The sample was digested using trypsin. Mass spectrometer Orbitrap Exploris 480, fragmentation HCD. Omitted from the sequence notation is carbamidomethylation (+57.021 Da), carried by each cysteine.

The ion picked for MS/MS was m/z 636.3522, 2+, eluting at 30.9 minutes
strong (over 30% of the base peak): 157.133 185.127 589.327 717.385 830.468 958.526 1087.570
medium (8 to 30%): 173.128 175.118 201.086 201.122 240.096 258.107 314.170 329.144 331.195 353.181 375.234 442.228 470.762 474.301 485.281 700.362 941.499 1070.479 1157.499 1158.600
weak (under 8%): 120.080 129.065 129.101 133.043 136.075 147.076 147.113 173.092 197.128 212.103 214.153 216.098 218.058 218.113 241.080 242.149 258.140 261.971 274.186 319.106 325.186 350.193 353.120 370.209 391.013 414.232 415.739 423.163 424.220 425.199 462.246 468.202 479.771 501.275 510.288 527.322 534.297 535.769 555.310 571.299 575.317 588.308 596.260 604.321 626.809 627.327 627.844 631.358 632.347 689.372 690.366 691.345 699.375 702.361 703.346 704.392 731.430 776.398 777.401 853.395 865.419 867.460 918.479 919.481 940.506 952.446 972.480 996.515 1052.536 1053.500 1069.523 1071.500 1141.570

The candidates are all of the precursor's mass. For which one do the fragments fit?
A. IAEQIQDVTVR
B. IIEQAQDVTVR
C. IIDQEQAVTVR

A, which is IAEQIQDVTVR.

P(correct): 0.99
Marked peaks: {"157.133": "a2", "173.092": "int(AE-CO)", "173.128": "int(VT-CO)", "175.118": "y1", "185.127": "b2", "201.086": "int(AE)", "201.122": "int(VT)", "214.153": "int(QI-CO)", "240.096": "int(EQ-H2O)", "242.149": "int(QI)", "258.107": "int(EQ)", "274.186": "y2", "314.170": "b3", "329.144": "int(AEQ)", "350.193": "y6-H2O++", "370.209": "int(QIQ)", "375.234": "y3", "414.232": "a4", "415.739": "y7++", "424.220": "b4-H2O", "425.199": "b4-NH3", "442.228": "b4", "470.762": "y8-H2O++", "474.301": "y4", "479.771": "y8++", "555.310": "b5", "571.299": "y10-NH3++", "589.327": "y5", "699.375": "y6-H2O", "700.362": "y6-NH3", "717.385": "y6", "830.468": "y7", "941.499": "y8-NH3", "958.526": "y8", "1087.570": "y9", "1141.570": "y10-NH3", "1158.600": "y10"}